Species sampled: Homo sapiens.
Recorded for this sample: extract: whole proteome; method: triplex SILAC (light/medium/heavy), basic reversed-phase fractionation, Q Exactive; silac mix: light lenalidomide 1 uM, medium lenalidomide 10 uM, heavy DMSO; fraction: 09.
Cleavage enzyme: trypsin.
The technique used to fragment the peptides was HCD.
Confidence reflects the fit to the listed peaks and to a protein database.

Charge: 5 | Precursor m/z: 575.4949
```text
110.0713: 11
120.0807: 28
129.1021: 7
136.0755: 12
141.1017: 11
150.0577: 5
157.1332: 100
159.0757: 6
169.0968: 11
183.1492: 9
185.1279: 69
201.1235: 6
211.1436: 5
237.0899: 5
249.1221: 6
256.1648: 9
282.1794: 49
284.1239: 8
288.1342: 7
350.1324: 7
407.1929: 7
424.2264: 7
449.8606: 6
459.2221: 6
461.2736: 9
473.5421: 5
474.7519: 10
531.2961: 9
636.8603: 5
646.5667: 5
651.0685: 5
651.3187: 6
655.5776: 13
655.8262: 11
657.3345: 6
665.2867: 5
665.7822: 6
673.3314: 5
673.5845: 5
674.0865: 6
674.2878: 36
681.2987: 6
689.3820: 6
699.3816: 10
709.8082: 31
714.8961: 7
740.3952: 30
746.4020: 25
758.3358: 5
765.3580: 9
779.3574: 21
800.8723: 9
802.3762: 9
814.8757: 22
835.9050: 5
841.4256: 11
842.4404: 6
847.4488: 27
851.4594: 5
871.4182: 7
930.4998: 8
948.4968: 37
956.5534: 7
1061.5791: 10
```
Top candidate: ALAPADLMEHHSGSQGPLLTTGDLGKEK
Certainty: high, 90%
Mods: none
Formula: C123H201N35O42S
Calculated monoisotopic mass: 2872.4389 Da
Precursor mass error: -0.3 ppm
Matched intensity: 46%
Bonds covered: 8 of 27
From protein: Mediator of RNA polymerase II transcription subunit 1 (MED1, Q15648)
Taxon: Homo sapiens
Measured neutral mass: 2872.438 Da
Residues whose order the peaks leave open: A1-L2, P4-L18, D23-L24, G25-K28
Fragment ions:
```text
110.0713: 11 H immonium
120.0807: 28 ?
129.1021: 7 y1-H2O
136.0755: 12 ?
141.1017: 11 ?
150.0577: 5 ?
157.1332: 100 a2
159.0757: 6 ?
169.0968: 11 ?
183.1492: 9 ?
185.1279: 69 b2
201.1235: 6 ?
211.1436: 5 ?
237.0899: 5 ?
249.1221: 6 ?
256.1648: 9 b3
282.1794: 49 int LAP
284.1239: 8 int PAD
288.1342: 7 ?
350.1324: 7 ?
407.1929: 7 ?
424.2264: 7 y8^2
449.8606: 6 ?
459.2221: 6 ?
461.2736: 9 y4
473.5421: 5 ?
474.7519: 10 y9^2
531.2961: 9 y10^2
636.8603: 5 ?
646.5667: 5 ?
651.0685: 5 ?
651.3187: 6 ?
655.5776: 13 ?
655.8262: 11 ?
657.3345: 6 ?
665.2867: 5 ?
665.7822: 6 ?
673.3314: 5 ?
673.5845: 5 ?
674.0865: 6 ?
674.2878: 36 ?
681.2987: 6 ?
689.3820: 6 y6
699.3816: 10 ?
709.8082: 31 ?
714.8961: 7 ?
740.3952: 30 ?
746.4020: 25 y7
758.3358: 5 ?
765.3580: 9 ?
779.3574: 21 ?
800.8723: 9 ?
802.3762: 9 ?
814.8757: 22 ?
835.9050: 5 ?
841.4256: 11 ?
842.4404: 6 ?
847.4488: 27 y8
851.4594: 5 ?
871.4182: 7 ?
930.4998: 8 ?
948.4968: 37 y9
956.5534: 7 ?
1061.5791: 10 y10
```